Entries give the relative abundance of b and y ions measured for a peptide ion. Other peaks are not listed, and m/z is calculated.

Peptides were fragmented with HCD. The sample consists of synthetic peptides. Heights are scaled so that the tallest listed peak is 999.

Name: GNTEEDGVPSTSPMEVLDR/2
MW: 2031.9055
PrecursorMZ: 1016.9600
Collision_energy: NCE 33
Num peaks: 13
172.072 29 b2
175.119 143 y1
273.119 39 b3
403.230 27 y3
502.298 50 y4
616.303 49 y11^2+
859.434 50 y7
946.466 29 y8
1047.514 37 y9
1134.546 38 y10
1231.599 999 y11
1330.667 30 y12
1387.689 35 y13

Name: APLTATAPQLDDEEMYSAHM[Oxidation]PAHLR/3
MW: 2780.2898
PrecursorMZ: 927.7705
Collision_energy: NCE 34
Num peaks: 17
169.097 551 b2
175.119 581 y1
282.181 203 b3
288.203 169 y2
383.229 343 b4
425.262 96 y3
454.266 134 b5
555.314 114 b6
593.352 999 y5
626.351 74 b7
740.387 284 y6
877.446 148 y7
1035.515 233 y9
1078.480 430 y18^2+
1164.523 96 y20^2+
1198.579 127 y10
1458.662 85 y12

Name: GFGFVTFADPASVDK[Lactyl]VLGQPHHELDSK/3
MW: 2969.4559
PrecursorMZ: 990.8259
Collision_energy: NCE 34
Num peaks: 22
147.113 160 y1
205.097 646 b2
234.145 267 y2
262.119 973 b3
349.172 87 y3
409.187 265 b4
462.256 173 y4
508.255 93 b5
591.298 244 y5
728.357 354 y6
865.416 116 y7
930.976 88 y16^2+
962.469 999 y8
1015.021 505 y18^2+
1072.535 163 y19^2+
1147.549 764 y10
1181.587 92 y21^2+
1232.111 136 y22^2+
1260.633 538 y11
1359.702 306 y12
1559.818 179 y13
1674.845 178 y14

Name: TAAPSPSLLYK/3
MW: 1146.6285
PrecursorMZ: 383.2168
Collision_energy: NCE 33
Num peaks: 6
147.113 798 y1
310.176 999 y2
423.260 451 y3
488.279 41 y9^2+
536.344 120 y4
623.376 112 y5

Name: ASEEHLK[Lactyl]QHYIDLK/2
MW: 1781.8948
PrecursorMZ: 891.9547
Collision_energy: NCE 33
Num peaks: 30
147.113 365 y1
159.076 54 b2
260.197 774 y2
288.119 65 b3
375.224 444 y3
488.308 249 y4
554.221 491 b5
566.773 416 b9^2+
648.304 325 b10^2+
651.371 262 y5
667.305 407 b6
683.878 208 y10^2+
704.846 190 b11^2+
748.399 73 y11^2+
762.360 999 b12^2+
788.430 289 y6
812.920 79 y12^2+
818.902 101 b13^2+
856.436 57 y13^2+
867.421 448 b7
916.489 138 y7
995.479 429 b8
1116.605 309 y8
1132.538 283 b9
1229.689 293 y9
1295.601 242 b10
1366.748 85 y10
1408.686 135 b11
1523.713 338 b12
1636.797 38 b13

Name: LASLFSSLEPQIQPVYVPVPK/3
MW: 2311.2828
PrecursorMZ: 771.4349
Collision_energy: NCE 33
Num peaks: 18
147.113 143 y1
185.128 124 b2
244.166 779 y2
270.181 35 y5^2+
272.160 121 b3
385.245 40 b4
440.287 671 y4
449.773 96 y8^2+
532.313 81 b5
539.355 108 y5
682.900 44 y12^2+
702.419 221 y6
898.540 999 y8
948.504 124 b9
1026.598 90 y9
1139.682 78 y10
1173.615 56 b11
1364.794 57 y12

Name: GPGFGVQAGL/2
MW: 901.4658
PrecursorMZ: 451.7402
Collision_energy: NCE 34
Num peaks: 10
132.102 874 y1
155.081 331 b2
189.123 999 y2
212.103 204 b3
260.160 115 y3
359.171 191 b4
388.219 73 y4
416.193 241 b5
515.261 377 b6
643.320 187 b7

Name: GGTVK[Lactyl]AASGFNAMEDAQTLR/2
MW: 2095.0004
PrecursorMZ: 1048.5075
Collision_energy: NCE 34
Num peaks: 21
175.119 310 y1
216.098 239 b3
288.203 81 y2
315.166 171 b4
389.251 115 y3
515.282 42 b5
517.309 73 y4
586.320 45 b6
588.346 999 y5
703.373 242 y6
791.370 41 y15^2+
832.416 173 y7
963.456 265 y8
1034.494 238 y9
1148.536 333 y10
1295.605 218 y11
1352.626 615 y12
1439.658 797 y13
1510.695 762 y14
1581.733 734 y15
1781.849 213 y16

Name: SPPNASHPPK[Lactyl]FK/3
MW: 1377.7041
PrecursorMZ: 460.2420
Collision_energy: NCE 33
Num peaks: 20
147.113 134 y1
185.092 180 b2
282.145 13 b3
294.181 74 y2
296.179 25 y4^2+
344.705 179 y5^2+
413.235 36 y6^2+
456.751 13 y7^2+
467.225 42 b5
492.269 39 y8^2+
494.297 68 y3
549.291 130 y9^2+
591.350 288 y4
597.817 348 y10^2+
646.343 18 y11^2+
688.403 999 y5
825.462 77 y6
912.494 76 y7
983.531 83 y8
1097.574 64 y9